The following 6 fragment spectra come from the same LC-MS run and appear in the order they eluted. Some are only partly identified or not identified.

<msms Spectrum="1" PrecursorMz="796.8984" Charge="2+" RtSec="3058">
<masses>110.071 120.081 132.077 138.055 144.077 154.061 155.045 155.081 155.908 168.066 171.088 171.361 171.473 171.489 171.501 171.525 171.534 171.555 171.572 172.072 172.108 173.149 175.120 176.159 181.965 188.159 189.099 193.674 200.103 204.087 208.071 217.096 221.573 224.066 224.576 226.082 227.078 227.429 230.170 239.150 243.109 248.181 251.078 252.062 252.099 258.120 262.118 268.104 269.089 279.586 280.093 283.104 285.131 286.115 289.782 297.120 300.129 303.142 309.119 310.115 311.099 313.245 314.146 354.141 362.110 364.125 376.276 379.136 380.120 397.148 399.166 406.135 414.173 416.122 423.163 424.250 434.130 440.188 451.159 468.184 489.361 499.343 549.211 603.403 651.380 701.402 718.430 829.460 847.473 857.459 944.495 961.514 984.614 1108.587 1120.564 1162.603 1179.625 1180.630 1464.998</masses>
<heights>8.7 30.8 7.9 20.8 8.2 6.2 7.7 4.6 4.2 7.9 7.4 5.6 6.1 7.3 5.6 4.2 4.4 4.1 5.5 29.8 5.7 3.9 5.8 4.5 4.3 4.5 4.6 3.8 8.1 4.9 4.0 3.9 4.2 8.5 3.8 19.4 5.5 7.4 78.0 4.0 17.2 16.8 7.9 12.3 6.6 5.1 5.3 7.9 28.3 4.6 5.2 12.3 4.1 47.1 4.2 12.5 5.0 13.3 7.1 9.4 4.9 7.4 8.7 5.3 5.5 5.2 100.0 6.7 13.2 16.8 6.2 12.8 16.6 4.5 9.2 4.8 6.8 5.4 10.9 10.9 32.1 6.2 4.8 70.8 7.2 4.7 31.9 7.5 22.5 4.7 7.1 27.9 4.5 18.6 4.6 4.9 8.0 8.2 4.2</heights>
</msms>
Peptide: NGNQAFNEDNLK[TMT6plex]
Certainty: 99%
Lower-ranked matches: none close
What each peak is: Imm-F 120.081; a2 144.077; b2-H2O 154.061; b2-NH3 155.045; b2 172.072; internal QA-CO 172.108; internal QA 200.103; whole tag 230.170; internal NQ 243.109; a3 258.120; internal FN 262.118; b3-H2O 268.104; b3-NH3 269.089; b3 286.115; internal GNQ 300.129; internal NQA 314.146; y1 376.276; b4-NH3 397.148; b4 414.173; b5-NH3 468.184; y2 489.361; y3 603.403; y4-NH3 701.402; y4 718.430; y5-H2O 829.460; y5 847.473; y6-NH3 944.495; y6 961.514; y7 1108.587; y8-NH3 1162.603; y8 1179.625; y8 13C 1180.630

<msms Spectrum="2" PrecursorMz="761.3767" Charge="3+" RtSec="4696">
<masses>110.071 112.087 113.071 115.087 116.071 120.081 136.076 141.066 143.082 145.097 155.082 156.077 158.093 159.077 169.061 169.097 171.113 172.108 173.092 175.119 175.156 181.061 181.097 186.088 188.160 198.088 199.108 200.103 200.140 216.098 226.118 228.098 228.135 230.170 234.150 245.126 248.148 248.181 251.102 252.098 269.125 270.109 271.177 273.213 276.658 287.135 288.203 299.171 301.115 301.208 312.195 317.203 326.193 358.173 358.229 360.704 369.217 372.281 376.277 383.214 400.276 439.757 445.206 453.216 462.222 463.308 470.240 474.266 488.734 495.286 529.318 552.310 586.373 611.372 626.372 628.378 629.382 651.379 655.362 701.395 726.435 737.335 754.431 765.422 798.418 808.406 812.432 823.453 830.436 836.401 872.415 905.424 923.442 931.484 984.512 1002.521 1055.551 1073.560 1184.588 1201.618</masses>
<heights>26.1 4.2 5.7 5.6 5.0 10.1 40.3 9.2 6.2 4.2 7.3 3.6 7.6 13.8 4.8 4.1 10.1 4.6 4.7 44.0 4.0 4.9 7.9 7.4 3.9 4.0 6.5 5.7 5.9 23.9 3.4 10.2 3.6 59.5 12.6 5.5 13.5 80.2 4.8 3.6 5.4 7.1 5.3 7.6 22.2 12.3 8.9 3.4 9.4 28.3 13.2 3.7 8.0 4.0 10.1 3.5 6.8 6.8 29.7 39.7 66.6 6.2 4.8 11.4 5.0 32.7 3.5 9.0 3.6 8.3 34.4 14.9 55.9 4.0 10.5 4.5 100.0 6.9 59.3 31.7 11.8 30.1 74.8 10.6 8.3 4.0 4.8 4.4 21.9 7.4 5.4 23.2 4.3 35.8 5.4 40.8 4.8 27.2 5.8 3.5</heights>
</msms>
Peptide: [+229.1629]-AVEGC[+47.9847]VSASQAATEDGQLLR
Certainty: 40%
Lower-ranked matches: none close
What each peak is: Imm-R-NH3 112.087; y1-NH3 158.093; y1 175.119; whole tag 230.170; internal ASQ-H2O 269.125; y2-NH3 271.177; a1 273.213; internal ASQ 287.135; y2 288.203; internal GQL 299.171; internal DGQ 301.115; b1 301.208; internal ASQA 358.173; a2 372.281; b2 400.276; b3 529.318; y5 586.373; y6 701.395; b5 737.335; a6 808.406; y7-H2O 812.432; y7 830.436; b6 836.401; b7-H2O 905.424; b7 923.442; y8 931.484; y9-H2O 984.512; y9 1002.521; y10-H2O 1055.551; y10 1073.560; y11-NH3 1184.588; y11 1201.618

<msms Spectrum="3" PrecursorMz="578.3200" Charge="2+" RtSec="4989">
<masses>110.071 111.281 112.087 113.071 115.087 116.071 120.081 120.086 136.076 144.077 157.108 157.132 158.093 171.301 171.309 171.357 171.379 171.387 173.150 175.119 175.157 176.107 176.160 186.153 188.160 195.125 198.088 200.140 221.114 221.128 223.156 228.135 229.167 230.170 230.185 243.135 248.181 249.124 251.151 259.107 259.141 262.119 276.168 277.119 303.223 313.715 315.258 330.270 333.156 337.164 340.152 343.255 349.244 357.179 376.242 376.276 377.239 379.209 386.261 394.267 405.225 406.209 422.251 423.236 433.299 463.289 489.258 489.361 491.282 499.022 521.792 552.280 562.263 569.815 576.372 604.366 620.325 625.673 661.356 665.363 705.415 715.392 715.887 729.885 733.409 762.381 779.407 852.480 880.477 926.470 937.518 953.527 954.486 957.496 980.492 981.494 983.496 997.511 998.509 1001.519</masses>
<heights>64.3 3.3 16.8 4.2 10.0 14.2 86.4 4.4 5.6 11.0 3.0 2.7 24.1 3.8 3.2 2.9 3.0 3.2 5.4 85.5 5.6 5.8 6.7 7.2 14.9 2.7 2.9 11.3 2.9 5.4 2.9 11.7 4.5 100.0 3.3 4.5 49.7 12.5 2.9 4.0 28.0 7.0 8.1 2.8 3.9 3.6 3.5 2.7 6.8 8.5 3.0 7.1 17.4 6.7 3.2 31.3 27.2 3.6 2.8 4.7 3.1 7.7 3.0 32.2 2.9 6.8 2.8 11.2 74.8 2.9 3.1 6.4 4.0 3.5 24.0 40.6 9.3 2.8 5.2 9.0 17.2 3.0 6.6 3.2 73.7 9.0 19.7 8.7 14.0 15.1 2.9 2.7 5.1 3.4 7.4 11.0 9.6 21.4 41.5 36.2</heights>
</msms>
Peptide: [TMT6plex]-FNIEFTR
Certainty: 99%
Lower-ranked matches: none close
What each peak is: Imm-R-NH3 112.087; Imm-F 120.081; y1-H2O 157.108; y1-NH3 158.093; y1 175.119; internal NI-CO 200.140; internal FT-CO 221.128; internal NI 228.135; whole tag 230.170; internal IE 243.135; internal FT 249.124; internal EF-H2O 259.107; y2-NH3 259.141; y2 276.168; internal EF 277.119; a1 349.244; internal NIE 357.179; b1 377.239; y3-H2O 405.225; y3-NH3 406.209; y3 423.236; a2 463.289; b2 491.282; y4 552.280; a3 576.372; b3 604.366; y5 665.363; a4 705.415; b4-H2O 715.392; b4 733.409; y6-NH3 762.381; y6 779.407; a5 852.480; b5 880.477

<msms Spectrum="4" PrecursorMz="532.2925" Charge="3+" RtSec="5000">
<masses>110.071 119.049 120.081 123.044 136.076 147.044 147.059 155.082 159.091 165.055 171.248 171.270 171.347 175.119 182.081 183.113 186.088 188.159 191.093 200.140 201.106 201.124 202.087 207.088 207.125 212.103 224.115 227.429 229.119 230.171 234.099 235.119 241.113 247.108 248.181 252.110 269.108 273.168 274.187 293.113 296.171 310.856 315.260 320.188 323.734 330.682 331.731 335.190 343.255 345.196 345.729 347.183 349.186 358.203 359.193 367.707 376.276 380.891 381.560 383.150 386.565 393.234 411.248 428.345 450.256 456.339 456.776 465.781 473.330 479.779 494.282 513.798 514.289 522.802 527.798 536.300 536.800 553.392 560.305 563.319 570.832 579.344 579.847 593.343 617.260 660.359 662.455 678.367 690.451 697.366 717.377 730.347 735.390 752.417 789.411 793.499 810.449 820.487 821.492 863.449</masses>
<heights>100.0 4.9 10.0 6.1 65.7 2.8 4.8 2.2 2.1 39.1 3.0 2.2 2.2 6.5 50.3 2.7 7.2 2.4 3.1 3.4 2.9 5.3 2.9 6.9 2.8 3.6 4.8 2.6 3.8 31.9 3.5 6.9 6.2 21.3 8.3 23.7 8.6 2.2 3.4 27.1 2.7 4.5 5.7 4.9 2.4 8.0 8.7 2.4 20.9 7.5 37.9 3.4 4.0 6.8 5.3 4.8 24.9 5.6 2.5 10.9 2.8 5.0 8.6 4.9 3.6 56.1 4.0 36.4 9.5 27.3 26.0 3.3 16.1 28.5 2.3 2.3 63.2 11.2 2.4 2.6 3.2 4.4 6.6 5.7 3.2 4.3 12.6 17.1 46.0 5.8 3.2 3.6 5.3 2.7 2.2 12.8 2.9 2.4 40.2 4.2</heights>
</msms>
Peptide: [TMT6plex]-LLPHMHNIVEY
Certainty: 99%
Lower-ranked matches: none close
What each peak is: Imm-H 110.071; Imm-Y 136.076; y1 182.081; internal VE-CO 201.124; internal PH-CO 207.125; internal HN-CO 224.115; internal VE 229.119; whole tag 230.171; internal PH 235.119; internal HM-CO 241.113; internal HN 252.110; internal HM 269.108; y2-H2O 293.113; a1 315.260; b1 343.255; b4^2 345.729; internal MHN 383.150; b5^2 411.248; a2 428.345; b2 456.339; b6^2 479.779; b7-H2O^2 527.798; b7^2 536.800; b3 553.392; b8^2 593.343; internal PHMHN 617.260; a4 662.455; b4 690.451; internal PHMHNI 730.347; a5 793.499; b5 821.492

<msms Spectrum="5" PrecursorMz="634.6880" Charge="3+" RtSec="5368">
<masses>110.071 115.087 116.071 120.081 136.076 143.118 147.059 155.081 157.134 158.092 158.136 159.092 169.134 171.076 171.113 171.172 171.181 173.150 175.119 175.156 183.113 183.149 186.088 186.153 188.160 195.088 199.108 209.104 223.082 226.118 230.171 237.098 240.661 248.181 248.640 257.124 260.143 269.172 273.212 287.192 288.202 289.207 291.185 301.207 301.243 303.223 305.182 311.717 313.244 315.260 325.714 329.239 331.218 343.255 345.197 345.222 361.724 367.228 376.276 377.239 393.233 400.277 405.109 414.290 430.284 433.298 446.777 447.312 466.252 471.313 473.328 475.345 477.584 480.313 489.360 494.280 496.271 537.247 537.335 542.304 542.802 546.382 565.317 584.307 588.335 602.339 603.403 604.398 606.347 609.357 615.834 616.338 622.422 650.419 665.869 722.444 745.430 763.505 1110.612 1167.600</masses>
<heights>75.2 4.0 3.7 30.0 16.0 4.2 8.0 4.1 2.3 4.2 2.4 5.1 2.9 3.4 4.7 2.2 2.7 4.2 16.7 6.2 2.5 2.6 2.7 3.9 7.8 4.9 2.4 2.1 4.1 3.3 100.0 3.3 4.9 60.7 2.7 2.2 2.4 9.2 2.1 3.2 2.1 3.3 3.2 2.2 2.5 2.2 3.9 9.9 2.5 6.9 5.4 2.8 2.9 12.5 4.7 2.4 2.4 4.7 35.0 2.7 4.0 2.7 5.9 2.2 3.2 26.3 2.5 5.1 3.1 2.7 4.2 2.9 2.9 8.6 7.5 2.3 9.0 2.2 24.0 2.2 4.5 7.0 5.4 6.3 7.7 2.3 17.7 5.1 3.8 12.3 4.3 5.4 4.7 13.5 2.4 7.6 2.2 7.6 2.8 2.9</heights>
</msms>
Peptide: [+229.1629]-LHGILC[+71.0371]DDMGLGK[+229.1629] at M+1
Certainty: 90%
Lower-ranked matches: none close
What each peak is: Imm-H 110.071; whole tag 230.171; b2^2 240.661; b3^2 269.172; a1 315.260; b4^2 325.714; b1 343.255; y1 376.276; internal C[+71.0371]DD 405.109; y2 433.298; b2 480.313; b3 537.335; y3 546.382; b8^2 584.307; y4 603.403; a4 622.422; b4 650.419; b5 763.505; b8 1167.600

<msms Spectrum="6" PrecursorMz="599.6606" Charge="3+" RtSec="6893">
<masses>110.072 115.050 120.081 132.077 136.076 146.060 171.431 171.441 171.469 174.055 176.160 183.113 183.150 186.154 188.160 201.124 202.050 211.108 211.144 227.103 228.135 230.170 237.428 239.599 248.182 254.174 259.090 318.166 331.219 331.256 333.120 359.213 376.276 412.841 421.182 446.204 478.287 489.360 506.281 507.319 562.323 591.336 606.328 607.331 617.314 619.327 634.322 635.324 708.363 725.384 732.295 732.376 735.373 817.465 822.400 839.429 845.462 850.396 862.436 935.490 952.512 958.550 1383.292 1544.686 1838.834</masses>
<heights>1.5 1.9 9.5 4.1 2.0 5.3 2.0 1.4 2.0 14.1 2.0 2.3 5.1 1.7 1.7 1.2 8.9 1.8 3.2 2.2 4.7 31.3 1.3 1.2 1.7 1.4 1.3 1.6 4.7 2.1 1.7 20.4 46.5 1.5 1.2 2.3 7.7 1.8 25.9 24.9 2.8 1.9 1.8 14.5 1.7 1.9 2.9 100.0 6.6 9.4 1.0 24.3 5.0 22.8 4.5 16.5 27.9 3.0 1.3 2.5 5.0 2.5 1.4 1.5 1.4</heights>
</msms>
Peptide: [TMT6plex]-EFEPLLNW[Dioxidation]MK[TMT6plex]
Certainty: 90%
Lower-ranked matches: none close
What each peak is: Imm-F 120.081; internal PL-CO 183.150; internal PL 211.144; internal EP 227.103; internal LN 228.135; whole tag 230.170; a1 331.219; internal NW[Dioxidation] 333.120; b1 359.213; y1 376.276; internal LNW[Dioxidation] 446.204; a2 478.287; b2 506.281; y2 507.319; a3 607.331; b3-H2O 617.314; b3 635.324; y3-NH3 708.363; y3 725.384; b4 732.376; a5 817.465; y4-NH3 822.400; y4 839.429; b5 845.462; y5-NH3 935.490; y5 952.512; b6 958.550

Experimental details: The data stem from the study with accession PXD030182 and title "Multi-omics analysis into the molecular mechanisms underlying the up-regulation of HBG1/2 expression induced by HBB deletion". The origin of the sample is Homo sapiens. The study asks how homozygous knockout of HBB in the human erythroid progenitor cell line HUDEP2 leads to up-regulation of HBG1/2 (fetal globin). Wild-type and HBB-knockout cells (three biological replicates each) were compared by ATAC-seq, RNA-seq, TMT-labelled proteomics and TiO2-enriched phosphoproteomics. Conditions of this sample: strain: HUDEP2; material: cells; mixed conditions: wild type and HBB knockout. Digestion was done with trypsin. The spectra come from LTQ Orbitrap, and fragmentation was by HCD.